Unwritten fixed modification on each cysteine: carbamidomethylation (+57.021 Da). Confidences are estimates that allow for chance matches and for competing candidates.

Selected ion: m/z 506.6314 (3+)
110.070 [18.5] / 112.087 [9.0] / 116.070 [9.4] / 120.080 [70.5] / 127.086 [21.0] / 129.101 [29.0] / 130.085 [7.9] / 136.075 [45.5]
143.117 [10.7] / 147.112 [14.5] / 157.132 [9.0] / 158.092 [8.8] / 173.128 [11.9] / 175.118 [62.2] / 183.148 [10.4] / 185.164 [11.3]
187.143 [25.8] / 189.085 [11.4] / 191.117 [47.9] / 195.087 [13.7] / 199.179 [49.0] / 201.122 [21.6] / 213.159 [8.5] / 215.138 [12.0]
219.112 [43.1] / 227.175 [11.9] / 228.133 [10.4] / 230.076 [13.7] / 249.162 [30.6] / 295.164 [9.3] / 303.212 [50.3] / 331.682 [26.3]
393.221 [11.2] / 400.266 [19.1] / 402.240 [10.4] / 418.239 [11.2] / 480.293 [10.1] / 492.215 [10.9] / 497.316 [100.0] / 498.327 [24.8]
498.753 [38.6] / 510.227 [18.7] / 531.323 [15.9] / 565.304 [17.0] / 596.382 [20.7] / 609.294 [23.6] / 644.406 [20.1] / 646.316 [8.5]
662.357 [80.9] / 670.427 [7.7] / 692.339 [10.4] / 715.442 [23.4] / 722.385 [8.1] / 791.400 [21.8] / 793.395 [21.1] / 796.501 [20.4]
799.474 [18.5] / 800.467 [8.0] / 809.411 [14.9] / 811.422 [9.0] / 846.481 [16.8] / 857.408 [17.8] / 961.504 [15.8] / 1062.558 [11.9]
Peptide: GHDSIVLSLVPPKR
ID confidence: 0.99
Other contenders: nothing close
Precursor error: -0.1 ppm; Explained intensity: 33%; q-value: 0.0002
Fragment assignments:
  497.316 y4
  175.118 y1
  303.212 y2
  249.162 y4++
  609.294 b6
  791.400 b8-H2O
  596.382 y5
  796.501 y7
  400.266 y3
  510.227 b5
  110.070 H immonium
  809.411 b8
  195.087 b2
  492.215 b5-H2O
  480.293 y4-NH3
  112.087 R-NH3 immonium
  158.092 y1-NH3
  722.385 b7
Likely also present: LLNDTDMAIIDKR [z=3] - b2 227.175, y3 418.239, y4 531.323, y5 644.406, y6 715.442, y7 846.481, y8 961.504, y9 1062.558

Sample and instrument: Recorded for this sample: organism: human gut metagenome; material: feces (ex vivo cultured gut microbiota). Cleaved with trypsin. Fragment spectra were generated by HCD and measured on Orbitrap Exploris 480.